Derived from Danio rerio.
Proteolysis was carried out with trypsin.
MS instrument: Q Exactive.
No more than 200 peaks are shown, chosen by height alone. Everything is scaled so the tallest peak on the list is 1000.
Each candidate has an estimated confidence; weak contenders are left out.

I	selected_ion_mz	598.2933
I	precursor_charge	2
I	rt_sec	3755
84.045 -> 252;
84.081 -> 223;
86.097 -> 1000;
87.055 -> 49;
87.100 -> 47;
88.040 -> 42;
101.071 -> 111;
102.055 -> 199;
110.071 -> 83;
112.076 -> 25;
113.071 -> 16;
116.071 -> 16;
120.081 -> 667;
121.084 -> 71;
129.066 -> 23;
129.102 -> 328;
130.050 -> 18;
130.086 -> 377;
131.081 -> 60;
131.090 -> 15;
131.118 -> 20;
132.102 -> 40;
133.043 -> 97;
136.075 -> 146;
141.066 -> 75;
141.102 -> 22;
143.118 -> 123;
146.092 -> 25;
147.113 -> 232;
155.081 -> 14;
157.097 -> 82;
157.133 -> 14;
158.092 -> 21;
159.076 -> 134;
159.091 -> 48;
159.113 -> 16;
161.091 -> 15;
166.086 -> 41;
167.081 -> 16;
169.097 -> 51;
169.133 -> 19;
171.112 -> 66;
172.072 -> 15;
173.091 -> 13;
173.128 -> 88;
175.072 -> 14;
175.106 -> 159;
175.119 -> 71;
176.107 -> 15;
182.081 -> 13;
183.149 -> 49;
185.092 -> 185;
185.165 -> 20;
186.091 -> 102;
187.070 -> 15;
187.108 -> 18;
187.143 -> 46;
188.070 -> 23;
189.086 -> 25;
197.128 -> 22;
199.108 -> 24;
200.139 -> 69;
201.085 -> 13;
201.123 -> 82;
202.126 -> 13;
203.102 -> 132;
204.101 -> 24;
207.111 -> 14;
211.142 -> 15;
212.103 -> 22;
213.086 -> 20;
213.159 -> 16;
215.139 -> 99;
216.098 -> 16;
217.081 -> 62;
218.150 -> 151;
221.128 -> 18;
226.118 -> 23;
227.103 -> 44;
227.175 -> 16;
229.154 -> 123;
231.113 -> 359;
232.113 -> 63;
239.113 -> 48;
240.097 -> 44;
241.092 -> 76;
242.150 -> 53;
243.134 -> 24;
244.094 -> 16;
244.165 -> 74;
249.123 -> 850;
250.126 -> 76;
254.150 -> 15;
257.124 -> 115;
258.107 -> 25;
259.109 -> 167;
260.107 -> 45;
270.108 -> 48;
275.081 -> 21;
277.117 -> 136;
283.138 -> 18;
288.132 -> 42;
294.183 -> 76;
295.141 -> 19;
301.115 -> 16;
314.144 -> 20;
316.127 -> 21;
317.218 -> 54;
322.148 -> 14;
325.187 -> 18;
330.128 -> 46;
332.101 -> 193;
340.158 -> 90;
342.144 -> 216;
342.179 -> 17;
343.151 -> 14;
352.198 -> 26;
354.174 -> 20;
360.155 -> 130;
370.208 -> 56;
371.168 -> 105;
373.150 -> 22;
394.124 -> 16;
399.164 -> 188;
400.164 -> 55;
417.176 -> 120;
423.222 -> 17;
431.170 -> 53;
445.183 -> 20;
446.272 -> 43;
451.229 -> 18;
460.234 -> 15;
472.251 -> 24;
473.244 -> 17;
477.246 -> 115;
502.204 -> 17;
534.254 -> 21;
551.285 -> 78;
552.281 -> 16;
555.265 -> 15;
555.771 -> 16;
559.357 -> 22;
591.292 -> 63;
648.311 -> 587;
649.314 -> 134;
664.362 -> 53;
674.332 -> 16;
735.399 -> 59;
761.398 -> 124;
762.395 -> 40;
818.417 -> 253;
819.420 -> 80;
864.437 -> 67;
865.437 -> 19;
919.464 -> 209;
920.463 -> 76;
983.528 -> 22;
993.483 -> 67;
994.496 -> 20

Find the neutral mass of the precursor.
1194.572 Da, found by subtracting 1.00728 from the m/z and multiplying the difference by 2.

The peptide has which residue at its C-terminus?
Lysine, written K.

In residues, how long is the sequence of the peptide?
It contains 11 residues.

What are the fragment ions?
147.11 [y1 +K] | 218.15 [y2 +A] | 317.22 [y3 +V] | 477.25 [y4 +C(cam)] | 591.29 [y5 +N] | 648.31 [y6 +G] | 761.40 [y7 +L] | 818.42 [y8 +G] | 919.46 [y9 +T] | 460.23 [y9^2] | 277.12 [b2 +EF] | 129.10 [y1-H2O] | 130.09 [y1-NH3] | 200.14 [y2-H2O] | 201.12 [y2-NH3] | 451.23 [y9-H2O^2] | 259.11 [b2-H2O] | 360.16 [b3-H2O] | 417.18 [b4-H2O] | 102.06 [a1] | 249.12 [a2] | 131.08 [TG-CO internal] | 141.07 [TG-H2O internal] | 143.12 [GL-CO internal] | 159.08 [TG internal] | 171.11 [GL internal] | 172.07 [GN internal] | 232.11 [C(cam)V-CO internal] | 260.11 [C(cam)V internal] | 275.08 [NC(cam) internal] | 332.10 [GNC(cam) internal] | 342.18 [GLGN internal] | 431.17 [GNC(cam)V internal] | 445.18 [LGNC(cam) internal] | 84.05 [Imm-E-H2O] | 84.08 [Imm-K-NH3] | 86.10 [Imm-L/I] | 87.06 [Imm-N] | 120.08 [Imm-F] | 133.04 [Imm-C(cam)] | 87.10 [Imm-L/I 13C] | 121.08 [Imm-F 13C] | 131.09 [y1-NH3 13C] | 202.13 [y2-NH3 13C] | 250.13 [a2 13C] | 649.31 [y6 13C] | 762.40 [y7 13C] | 819.42 [y8 13C] | 920.46 [y9 13C]

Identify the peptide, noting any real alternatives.
EFTGLGNC(cam)VAK (99%)

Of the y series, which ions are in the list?
y1, y2, y3, y4, y5, y6, y7, y8 and y9.

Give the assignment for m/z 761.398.
At m/z 761.398: y7, corresponding to the last 7 residues (LGNCVAK), charge 1+.

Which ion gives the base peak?
The ion at m/z 86.097 is Imm-L/I, corresponding to the immonium ion of leucine or isoleucine.